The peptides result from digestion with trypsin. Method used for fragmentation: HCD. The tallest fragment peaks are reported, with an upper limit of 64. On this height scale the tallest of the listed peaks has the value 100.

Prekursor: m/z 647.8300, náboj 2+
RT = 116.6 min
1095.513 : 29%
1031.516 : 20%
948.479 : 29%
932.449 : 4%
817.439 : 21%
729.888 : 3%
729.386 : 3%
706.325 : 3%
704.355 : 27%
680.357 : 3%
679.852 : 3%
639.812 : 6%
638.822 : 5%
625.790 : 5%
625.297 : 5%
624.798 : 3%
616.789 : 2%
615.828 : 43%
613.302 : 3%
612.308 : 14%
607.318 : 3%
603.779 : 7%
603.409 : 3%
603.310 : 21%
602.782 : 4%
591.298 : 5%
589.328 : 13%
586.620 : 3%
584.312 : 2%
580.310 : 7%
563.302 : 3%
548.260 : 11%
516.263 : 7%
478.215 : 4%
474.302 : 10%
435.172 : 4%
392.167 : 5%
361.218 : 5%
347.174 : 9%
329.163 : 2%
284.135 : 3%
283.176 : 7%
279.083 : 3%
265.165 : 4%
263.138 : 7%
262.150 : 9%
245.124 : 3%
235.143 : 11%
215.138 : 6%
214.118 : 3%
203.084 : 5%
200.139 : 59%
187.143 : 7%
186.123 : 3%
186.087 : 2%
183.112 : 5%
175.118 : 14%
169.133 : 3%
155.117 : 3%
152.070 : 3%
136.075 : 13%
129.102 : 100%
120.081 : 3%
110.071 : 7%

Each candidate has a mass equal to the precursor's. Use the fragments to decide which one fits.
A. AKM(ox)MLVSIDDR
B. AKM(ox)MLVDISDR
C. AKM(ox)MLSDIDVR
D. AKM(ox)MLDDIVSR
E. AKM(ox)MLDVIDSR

It is D, AKM(ox)MLDDIVSR.

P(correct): 99%
Interpreted peaks:
175.118: y1
262.150: y2
361.218: y3
474.302: y4
589.328: y5
704.355: y6
817.439: y7
948.479: y8
1095.513: y9
548.260: y9^2+
612.308: y10^2+
200.139: b2
347.174: b3
478.215: b4
591.298: b5
706.325: b6
245.124: y2-17
1031.516: y9-64
516.263: y9-64^2+
580.310: y10-64^2+
183.112: b2-17
283.176: b3-64
329.163: b3-18
563.302: a5
615.828: parent-64^2+
638.822: parent-18^2+
279.083: int. M(ox)M
392.167: int. M(ox)ML